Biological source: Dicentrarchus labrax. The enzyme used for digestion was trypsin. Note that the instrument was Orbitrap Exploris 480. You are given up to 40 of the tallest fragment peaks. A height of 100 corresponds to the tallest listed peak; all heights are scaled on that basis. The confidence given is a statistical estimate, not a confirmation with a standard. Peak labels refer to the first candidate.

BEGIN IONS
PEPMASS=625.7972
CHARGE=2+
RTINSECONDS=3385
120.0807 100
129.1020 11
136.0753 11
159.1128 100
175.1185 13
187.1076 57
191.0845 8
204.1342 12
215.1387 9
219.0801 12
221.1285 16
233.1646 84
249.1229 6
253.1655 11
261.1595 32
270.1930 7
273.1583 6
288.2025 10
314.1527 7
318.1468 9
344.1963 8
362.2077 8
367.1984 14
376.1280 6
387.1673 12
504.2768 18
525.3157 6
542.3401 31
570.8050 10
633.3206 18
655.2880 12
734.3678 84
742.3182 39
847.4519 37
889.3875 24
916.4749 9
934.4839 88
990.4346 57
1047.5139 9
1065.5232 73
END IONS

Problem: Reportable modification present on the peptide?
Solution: Yes, namely carbamidomethylation on C6.

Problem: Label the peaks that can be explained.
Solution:
F immonium	120.0807
y1-H2O	129.1020
Y immonium	136.0753
y2-NH3	187.1076
y2	204.1342
LT internal	215.1387
TF-CO internal	221.1285
a2	233.1646
TF internal	249.1229
b2	261.1595
b3-H2O	344.1963
b3	362.2077
y3	367.1984
SC(cam)Q internal	376.1280
y5	655.2880
y6	742.3182
y7	889.3875
y8	990.4346

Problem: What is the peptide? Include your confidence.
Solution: FLTFSC(cam)QYGK
Estimated probability: 99%
Likely interfering peptide: SVMSLTESELR, 2+, precursor 626.32. Ions: y1 175.1185, y2 288.2025, b3 318.1468, y4 504.2768, y5 633.3206, y6 734.3678, y7 847.4519, y8 934.4839, y9 1065.5232